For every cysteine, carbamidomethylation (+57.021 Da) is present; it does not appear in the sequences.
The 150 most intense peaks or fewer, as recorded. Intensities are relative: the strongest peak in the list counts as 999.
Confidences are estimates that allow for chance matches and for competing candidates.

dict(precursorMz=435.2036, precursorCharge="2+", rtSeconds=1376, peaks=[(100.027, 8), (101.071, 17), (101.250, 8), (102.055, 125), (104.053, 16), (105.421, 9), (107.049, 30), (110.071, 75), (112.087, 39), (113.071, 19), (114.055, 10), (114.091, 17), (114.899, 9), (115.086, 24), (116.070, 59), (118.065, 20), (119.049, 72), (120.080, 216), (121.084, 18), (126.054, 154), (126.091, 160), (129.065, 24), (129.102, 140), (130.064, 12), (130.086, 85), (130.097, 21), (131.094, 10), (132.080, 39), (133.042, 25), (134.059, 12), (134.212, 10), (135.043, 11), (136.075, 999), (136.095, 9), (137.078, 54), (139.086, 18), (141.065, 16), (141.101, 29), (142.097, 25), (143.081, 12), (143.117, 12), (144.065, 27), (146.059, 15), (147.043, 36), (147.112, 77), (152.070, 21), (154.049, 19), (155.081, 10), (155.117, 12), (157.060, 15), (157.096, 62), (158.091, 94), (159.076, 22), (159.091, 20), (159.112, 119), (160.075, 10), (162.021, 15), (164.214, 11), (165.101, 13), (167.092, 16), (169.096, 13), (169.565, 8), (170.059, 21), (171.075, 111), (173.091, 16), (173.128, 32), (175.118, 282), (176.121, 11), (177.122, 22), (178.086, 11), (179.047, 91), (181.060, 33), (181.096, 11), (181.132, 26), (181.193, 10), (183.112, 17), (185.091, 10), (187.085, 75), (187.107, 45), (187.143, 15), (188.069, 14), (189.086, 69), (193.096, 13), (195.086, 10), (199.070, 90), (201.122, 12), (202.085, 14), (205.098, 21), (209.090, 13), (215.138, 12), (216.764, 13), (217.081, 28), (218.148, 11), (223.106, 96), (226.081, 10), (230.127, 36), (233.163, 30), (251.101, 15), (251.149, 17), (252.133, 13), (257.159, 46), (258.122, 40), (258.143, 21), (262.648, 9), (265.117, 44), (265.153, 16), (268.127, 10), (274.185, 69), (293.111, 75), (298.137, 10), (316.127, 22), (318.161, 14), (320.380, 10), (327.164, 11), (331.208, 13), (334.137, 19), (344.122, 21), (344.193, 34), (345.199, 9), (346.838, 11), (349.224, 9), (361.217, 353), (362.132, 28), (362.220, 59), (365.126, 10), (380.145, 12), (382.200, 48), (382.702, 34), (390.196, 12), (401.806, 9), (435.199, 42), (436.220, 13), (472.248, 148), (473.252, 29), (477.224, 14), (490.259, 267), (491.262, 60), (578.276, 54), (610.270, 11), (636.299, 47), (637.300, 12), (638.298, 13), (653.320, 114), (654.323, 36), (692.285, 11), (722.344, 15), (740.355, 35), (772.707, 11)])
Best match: ESYESVR [0.99]
Chemical formula: C36H56N10O15 | Calculated monoisotopic mass: 868.3927 Da | Precursor mass error: -0.0 ppm | Explained intensity: 54% | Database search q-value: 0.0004 | Order not fixed by the main ion series: none
What each peak is: a1 (102.055) | immonium R-NH3 (112.087) | immonium Y (136.075) | immonium Y isotope (137.078) | y1-NH3 (158.091) | internal SV-CO (159.112) | internal SV-H2O (169.096) | y1 (175.118) | y1 isotope (176.121) | internal SV (187.107) | a2 (189.086) | b2-H2O (199.070) | b2 (217.081) | internal SY-CO (223.106) | internal SY (251.101) | y2-NH3 (257.159) | internal YE-CO (265.117) | y2 (274.185) | internal YE (293.111) | y5-H2O++ (318.161) | y5++ (327.164) | y3-NH3 (344.193) | y3-NH3 isotope (345.199) | y3 (361.217) | b3-H2O (362.132) | y3 isotope (362.220) | b3 (380.145) | p++ (435.199) | y4-H2O (472.248) | y4-H2O isotope (473.252) | y4 (490.259) | y4 isotope (491.262) | y5-NH3 (636.299) | y5-NH3 isotope (637.300) | y5 (653.320) | y5 isotope (654.323) | y6-H2O (722.344) | y6 (740.355)

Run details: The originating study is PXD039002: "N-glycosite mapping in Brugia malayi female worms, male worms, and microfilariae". Material from Brugia malayi was analysed. The sample: material: microfilariae; time: microfilariae; treatment: PNGase F deglycosylation in 18O water; extract: total tryptic peptides (no enrichment). Proteins were digested with trypsin. Note that the data were acquired on Q Exactive with HCD fragmentation.